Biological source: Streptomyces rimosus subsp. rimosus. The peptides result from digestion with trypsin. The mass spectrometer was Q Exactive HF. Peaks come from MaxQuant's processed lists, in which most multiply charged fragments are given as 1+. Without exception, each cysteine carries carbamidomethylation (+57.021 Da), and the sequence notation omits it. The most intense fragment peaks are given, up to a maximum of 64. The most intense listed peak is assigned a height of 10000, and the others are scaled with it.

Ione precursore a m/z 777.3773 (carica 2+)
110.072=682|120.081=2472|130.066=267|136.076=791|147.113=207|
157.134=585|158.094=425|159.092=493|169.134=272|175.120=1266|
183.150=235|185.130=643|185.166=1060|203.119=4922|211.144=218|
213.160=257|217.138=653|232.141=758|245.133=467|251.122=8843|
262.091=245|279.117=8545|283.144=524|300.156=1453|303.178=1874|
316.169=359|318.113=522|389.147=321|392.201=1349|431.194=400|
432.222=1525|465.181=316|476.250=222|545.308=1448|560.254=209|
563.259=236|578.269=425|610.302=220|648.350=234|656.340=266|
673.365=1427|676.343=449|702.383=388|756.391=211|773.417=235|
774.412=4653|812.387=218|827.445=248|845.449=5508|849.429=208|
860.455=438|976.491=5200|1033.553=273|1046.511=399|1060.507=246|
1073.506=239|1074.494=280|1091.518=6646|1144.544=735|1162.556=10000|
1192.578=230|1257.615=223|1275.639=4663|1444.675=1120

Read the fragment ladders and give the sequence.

Precursor: m/z 777.3773; charge: 2+; neutral mass: 1552.740 Da.

y ions read from the C-terminal end; the starting point is water plus a proton (19.018):
y1 175.120: +156.102 = R
y2 232.141: +57.021 = G
y3 303.178: +71.037 = A
y4 432.222: +129.044 = E
y5 545.308: +113.086 = L/I
y6 673.365: +128.057 = Q
y7 774.412: +101.047 = T
y8 845.449: +71.037 = A
y9 976.491: +131.042 = M
y10 1091.518: +115.027 = D
y11 1162.556: +71.038 = A
y12 1275.639: +113.083 = L/I
Spacing between the final y ion and MH+: 278.11 = perhaps D + Y, or F + M (order unknown)

b ladder from the N-terminus, baseline proton = 1.007:
b2 279.117: +278.110 = perhaps D + Y, or F + M (order unknown)
b3 392.201: +113.084 = L/I
b(n) 578.269: +186.068 = perhaps W, or A + D, or E + G (order unknown)

Sequence with mass gaps: <gap 278.110>LADMATQLEAGR. Read L as L or I.

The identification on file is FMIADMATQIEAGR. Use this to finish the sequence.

- FM: calculated 278.109, observed 278.110
Calculated mass 1552.738 Da; observed 1552.740 Da.

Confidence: very high, 99%
Peak identities:
120.081,imm. F
157.134,int. IA-CO
158.094,y1-NH3
175.120,y1
185.130,int. IA
217.138,int. MI-CO
232.141,y2
245.133,int. MI
251.122,a2
279.117,b2
300.156,int. IAD
303.178,y3
316.169,int. MIA
318.113,int. ADM
392.201,b3
431.194,int. MIAD
432.222,y4
545.308,y5
560.254,b5-H2O
578.269,b5
656.340,y6-NH3
673.365,y6
774.412,y7
827.445,y8-H2O
845.449,y8
976.491,y9
1073.506,y10-H2O
1074.494,y10-NH3
1091.518,y10
1144.544,y11-H2O
1162.556,y11
1275.639,y12